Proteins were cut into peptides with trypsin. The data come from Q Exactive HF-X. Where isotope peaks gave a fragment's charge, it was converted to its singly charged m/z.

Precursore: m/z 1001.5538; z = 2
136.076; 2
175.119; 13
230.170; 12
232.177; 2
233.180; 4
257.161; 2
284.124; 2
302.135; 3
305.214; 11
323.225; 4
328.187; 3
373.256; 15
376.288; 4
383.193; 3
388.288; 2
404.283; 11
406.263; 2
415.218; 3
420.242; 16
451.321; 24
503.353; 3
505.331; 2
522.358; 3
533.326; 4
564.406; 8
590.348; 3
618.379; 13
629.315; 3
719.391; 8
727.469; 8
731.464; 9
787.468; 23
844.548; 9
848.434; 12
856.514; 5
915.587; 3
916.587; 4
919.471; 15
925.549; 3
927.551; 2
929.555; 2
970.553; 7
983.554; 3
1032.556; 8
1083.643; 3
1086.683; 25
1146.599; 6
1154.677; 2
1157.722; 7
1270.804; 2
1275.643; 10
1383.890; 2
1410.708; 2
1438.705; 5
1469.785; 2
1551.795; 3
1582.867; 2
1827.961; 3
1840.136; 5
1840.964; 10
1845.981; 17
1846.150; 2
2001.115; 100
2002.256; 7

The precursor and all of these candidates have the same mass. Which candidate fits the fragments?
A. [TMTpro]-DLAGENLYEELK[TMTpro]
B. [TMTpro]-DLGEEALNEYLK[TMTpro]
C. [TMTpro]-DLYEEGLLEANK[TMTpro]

Answer: B ([TMTpro]-DLGEEALNEYLK[TMTpro]). How many b and y ions does each candidate match? 8 for A, 20 for B and 6 for C.

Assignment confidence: 99%
Annotation: imm(Y) (136.076) | intact tag (305.214) | b1+ (420.242) | y1+ (451.321) | a2+ (505.331) | b2+ (533.326) | y2+ (564.406) | b3+ (590.348) | b4+ (719.391) | y3+ (727.469) | b5+ (848.434) | y4+ (856.514) | b6+ (919.471) | y5+ (970.553) | b7+ (1032.556) | y6+ (1083.643) | b8+ (1146.599) | y7+ (1154.677) | b9+ (1275.643) | a10+ (1410.708) | b10+ (1438.705) | y10+ (1469.785) | b11+ (1551.795) | y11+ (1582.867)